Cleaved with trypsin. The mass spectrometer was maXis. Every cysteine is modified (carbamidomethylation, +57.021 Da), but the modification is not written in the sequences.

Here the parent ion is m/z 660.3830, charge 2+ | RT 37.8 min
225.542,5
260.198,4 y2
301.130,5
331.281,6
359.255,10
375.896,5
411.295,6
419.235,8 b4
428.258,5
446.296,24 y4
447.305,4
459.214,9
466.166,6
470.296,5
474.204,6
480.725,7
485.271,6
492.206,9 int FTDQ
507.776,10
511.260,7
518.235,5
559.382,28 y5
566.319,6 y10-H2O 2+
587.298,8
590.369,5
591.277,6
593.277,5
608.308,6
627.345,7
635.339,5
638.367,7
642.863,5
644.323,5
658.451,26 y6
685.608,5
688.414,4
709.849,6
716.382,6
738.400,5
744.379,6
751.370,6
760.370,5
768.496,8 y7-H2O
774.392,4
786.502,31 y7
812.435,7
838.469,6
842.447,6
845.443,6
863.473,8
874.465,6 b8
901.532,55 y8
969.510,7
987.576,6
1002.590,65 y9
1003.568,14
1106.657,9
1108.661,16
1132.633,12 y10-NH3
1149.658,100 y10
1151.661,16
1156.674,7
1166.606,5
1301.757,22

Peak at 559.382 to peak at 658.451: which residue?
A difference of 99.069 is observed; it matches valine (V), residue mass 99.068.

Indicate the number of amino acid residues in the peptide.
Residue count: 12.

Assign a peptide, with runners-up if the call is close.
GIFTDQVLSVLK (firm, 99%)

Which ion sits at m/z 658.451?
What appears at m/z 658.451 is y6, namely the last 6 residues (VLSVLK), charge 1+.

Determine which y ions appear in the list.
y2, y4, y5, y6, y7, y8, y9 and y10.